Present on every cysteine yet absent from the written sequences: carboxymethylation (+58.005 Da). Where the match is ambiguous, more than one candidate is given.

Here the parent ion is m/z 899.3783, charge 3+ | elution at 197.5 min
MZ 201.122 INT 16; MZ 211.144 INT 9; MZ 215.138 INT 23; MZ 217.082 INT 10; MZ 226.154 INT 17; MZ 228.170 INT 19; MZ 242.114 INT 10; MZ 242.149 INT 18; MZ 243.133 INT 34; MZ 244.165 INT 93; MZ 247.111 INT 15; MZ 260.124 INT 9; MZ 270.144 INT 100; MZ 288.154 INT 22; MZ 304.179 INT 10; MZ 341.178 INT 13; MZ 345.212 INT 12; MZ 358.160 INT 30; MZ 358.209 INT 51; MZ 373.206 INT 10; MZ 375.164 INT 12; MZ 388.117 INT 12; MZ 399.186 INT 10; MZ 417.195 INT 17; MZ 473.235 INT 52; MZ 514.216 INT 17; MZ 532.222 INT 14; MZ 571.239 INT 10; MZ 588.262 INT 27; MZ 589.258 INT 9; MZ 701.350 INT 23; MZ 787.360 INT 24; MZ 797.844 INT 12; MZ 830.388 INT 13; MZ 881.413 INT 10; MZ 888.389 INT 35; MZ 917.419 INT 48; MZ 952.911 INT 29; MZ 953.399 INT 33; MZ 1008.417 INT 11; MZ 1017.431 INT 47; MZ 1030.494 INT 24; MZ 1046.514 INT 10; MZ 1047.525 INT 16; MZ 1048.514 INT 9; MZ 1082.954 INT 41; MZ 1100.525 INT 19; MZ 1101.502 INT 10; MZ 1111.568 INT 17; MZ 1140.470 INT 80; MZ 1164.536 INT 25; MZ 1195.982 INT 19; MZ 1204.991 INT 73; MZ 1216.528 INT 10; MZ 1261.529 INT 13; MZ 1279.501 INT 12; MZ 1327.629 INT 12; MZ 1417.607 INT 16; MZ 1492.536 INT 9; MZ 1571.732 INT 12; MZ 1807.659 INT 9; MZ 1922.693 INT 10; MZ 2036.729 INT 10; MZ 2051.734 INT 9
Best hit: SSIEDMEESDRPCEISEIDDNPK, probability 0.99
Mods: only the fixed ones | Share of listed intensity explained: 74% | Bond coverage: 17 of 22 | Species: Callithrix jacchus | Observed mass: 2695.113 Da
Labelled peaks: 244.165 (y2); 358.209 (y3); 473.235 (y4); 588.262 (y5); 701.350 (y6); 830.388 (y7); 917.419 (y8); 1030.494 (y9); 1417.607 (y12); 787.360 (y13^2+); 888.389 (y15^2+); 952.911 (y16^2+); 1017.431 (y17^2+); 1082.954 (y18^2+); 1140.470 (y19^2+); 1204.991 (y20^2+); 1261.529 (y21^2+); 288.154 (b3); 417.195 (b4); 532.222 (b5); 1279.501 (b11); 226.154 (y2-H2O); 341.178 (y3-NH3); 571.239 (y5-NH3); 1008.417 (y17-H2O^2+); 1195.982 (y20-H2O^2+); 270.144 (b3-H2O); 399.186 (b4-H2O); 514.216 (b5-H2O); 201.122 (internal SI); 215.138 (internal IE-CO); 217.082 (internal ES); 243.133 (internal IE); 358.160 (internal IED); 388.117 (internal PCE)

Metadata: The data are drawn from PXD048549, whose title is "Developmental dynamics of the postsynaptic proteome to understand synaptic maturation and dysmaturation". Species listed for the study: Callithrix jacchus and Mus musculus. The peptides result from digestion with trypsin. Note that the data were acquired on Q Exactive HF-X with HCD fragmentation.